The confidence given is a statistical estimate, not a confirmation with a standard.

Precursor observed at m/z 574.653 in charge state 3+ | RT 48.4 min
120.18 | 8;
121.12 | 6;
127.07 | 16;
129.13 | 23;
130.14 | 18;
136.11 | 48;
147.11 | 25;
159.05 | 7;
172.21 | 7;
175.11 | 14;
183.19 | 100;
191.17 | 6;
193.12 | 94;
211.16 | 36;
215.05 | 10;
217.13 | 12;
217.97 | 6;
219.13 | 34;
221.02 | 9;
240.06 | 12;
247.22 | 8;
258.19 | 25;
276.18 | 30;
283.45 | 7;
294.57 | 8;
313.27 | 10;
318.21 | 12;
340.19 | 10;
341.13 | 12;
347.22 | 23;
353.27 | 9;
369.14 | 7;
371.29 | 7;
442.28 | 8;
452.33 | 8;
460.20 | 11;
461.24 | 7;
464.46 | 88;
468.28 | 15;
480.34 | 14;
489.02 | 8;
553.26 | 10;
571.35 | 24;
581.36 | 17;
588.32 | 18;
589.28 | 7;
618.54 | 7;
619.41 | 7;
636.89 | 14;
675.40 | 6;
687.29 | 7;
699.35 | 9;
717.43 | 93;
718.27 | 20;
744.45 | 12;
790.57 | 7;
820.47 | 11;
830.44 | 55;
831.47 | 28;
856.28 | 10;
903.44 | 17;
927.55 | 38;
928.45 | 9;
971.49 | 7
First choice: RLPIPGADASGVHYLR - 0.99
Elemental formula: C77H124N24O21
Monoisotopic mass: 1720.9373 Da
Share of listed intensity explained: 16%
Backbone bonds with an ion: 6 of 15
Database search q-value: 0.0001
Organism: Mycolicibacterium smegmatis
Observed mass: 1720.937 Da
Order taken from the database: R1-I4, P5-A7, A9-S10, G11-V12, H13-L15
Annotation: [(136.11, "imm Y"), (571.35, "y(4)-NH3"), (129.13, "a(1)"), (588.32, "y(4)"), (480.34, "b(4)"), (175.11, "y(1)"), (744.45, "y(6)"), (820.47, "b(8)"), (340.19, "y(9)+++"), (353.27, "b(7)++"), (294.57, "y(4)++"), (589.28, "y(4) isotope")]

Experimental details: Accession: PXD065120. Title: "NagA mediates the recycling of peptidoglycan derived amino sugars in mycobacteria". Sample from Mycolicibacterium smegmatis. Conditions of this sample: material: whole cells; medium: Middlebrook 7H9; time: mid-exponential phase (OD600 0.8); genotype: wild type. Digested with trypsin. Spectra were acquired on Orbitrap Fusion. Fragments were measured at unit resolution, so match them within 0.5 m/z.